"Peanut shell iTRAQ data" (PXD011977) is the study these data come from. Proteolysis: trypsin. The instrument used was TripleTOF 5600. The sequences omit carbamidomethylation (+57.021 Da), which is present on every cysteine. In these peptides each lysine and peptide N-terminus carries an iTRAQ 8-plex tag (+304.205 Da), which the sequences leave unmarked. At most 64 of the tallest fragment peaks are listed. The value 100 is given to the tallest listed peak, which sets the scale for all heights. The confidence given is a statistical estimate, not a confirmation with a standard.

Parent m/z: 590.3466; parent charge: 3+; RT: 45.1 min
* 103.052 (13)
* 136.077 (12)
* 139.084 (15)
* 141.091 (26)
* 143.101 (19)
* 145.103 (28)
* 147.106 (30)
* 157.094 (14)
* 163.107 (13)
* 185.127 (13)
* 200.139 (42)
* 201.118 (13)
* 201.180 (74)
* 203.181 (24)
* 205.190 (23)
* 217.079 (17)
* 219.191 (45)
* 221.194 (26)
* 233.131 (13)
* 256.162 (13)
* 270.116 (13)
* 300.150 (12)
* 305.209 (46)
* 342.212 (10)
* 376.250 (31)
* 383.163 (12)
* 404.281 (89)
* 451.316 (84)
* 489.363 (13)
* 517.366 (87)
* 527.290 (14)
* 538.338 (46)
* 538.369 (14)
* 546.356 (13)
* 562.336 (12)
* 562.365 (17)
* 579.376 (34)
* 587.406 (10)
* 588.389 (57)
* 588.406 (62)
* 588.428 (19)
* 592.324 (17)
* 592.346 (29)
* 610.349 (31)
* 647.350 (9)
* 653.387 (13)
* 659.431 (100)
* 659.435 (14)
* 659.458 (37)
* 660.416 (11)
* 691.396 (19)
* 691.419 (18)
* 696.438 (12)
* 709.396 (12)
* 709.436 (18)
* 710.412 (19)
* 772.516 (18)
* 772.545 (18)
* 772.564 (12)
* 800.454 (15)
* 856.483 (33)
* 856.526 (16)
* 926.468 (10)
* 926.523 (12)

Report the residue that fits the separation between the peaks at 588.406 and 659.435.
A residue mass of 71.037, that of alanine (A), matches the observed gap of 71.029.

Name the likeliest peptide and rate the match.
VLAALADTMQK (99%)

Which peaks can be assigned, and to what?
{"305.21": "whole tag", "404.28": "b(1)", "451.32": "y(1)", "489.36": "a(2)", "517.37": "b(2)", "579.38": "y(2)", "588.41": "b(3)", "659.44": "b(4)", "710.41": "y(3)", "772.52": "b(5)"}

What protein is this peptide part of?
glutamate-1-semialdehyde 2,1-aminomutase (Ahy_A06g026186, A0A445CJQ6), residues 120 to 130 (shared; other genes: 1).

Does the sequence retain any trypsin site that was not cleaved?
No missed cleavages.